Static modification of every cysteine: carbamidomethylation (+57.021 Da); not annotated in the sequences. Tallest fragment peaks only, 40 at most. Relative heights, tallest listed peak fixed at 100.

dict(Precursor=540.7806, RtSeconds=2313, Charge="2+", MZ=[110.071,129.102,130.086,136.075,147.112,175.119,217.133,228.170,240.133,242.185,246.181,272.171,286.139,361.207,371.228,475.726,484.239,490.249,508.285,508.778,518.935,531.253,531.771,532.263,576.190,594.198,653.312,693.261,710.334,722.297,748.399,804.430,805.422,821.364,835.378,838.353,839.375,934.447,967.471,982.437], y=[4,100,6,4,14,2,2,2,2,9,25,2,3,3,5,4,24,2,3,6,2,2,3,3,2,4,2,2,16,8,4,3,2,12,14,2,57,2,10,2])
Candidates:
* IKEGYEDVK - firm
Modified residues: none; Calculated monoisotopic mass: 1079.5499 Da; Precursor error: -3.0 ppm; Share of listed intensity explained: 85%; Bond coverage: 8 of 8; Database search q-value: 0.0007; Peptide ends: one end was not made by the enzyme; Residues the ladder does not order: none
Ions assigned: 129.102 -> y1-H2O; 130.086 -> y1-NH3; 136.075 -> imm Y; 147.112 -> y1; 228.170 -> y2-H2O; 242.185 -> b2; 246.181 -> y2; 361.207 -> y3; 371.228 -> b3; 475.726 -> y8-NH3^2; 484.239 -> y8^2; 490.249 -> y4; 531.771 -> parent-H2O^2; 532.263 -> parent-NH3^2; 653.312 -> y5; 710.334 -> y6; 821.364 -> y7-H2O; 835.378 -> b7; 839.375 -> y7; 934.447 -> b8; 967.471 -> y8

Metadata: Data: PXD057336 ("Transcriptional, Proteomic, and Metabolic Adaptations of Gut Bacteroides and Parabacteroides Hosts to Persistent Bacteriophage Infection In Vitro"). The digest was prepared with trypsin. Note that the data were acquired on Orbitrap Exploris 480 with HCD fragmentation.